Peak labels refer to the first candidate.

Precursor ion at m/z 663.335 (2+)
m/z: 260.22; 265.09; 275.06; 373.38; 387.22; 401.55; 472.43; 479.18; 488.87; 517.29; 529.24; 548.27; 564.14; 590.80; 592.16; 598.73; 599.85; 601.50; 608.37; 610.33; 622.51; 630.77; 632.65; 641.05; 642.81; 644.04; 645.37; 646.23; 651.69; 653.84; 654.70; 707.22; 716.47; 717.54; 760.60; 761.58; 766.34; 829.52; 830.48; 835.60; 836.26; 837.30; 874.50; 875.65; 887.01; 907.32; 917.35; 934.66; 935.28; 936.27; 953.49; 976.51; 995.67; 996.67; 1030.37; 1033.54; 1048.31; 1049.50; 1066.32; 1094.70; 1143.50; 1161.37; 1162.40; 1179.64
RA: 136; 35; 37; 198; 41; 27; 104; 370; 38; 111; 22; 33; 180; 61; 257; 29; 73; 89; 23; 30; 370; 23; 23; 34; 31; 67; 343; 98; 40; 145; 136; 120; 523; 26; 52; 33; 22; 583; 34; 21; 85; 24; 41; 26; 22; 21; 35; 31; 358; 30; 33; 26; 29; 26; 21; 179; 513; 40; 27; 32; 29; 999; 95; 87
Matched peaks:
260.22	y2+
373.38	y3+
472.43	y4+
601.50	y5+
716.47	y6+
829.52	y7+
976.51	y8+
488.87	y8++
1033.54	y9+
517.29	y9++
610.33	b5+
953.49	b8+
1179.64	b10+
275.06	b2-H2O+
479.18	b4-H2O+
592.16	b5-H2O+
707.22	b6-H2O+
836.26	b7-H2O+
265.09	a2+
717.54	y6+ 13C
830.48	y7+ 13C
837.30	b7-H2O+ 13C
Hits:
1. EYGM[+15.9949]IDEVLIK	confident
PTMs: oxidation on M4
Elemental formula: C59H96N12O20S
Backbone bonds with an ion: 9 of 10
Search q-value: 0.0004
From protein: ATP-dependent Clp protease proteolytic subunit (clpP, Q8A129)
Protein's organism: Bacteroides thetaiotaomicron
Observed mass: 1324.655 Da

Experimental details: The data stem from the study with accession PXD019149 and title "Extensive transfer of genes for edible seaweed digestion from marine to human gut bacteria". The sample comes from Bacteroides thetaiotaomicron. Peptides were produced with trypsin as the protease. Mass spectrometer LTQ Orbitrap Classic, fragmentation CID. Fragment tolerance: 0.5 m/z.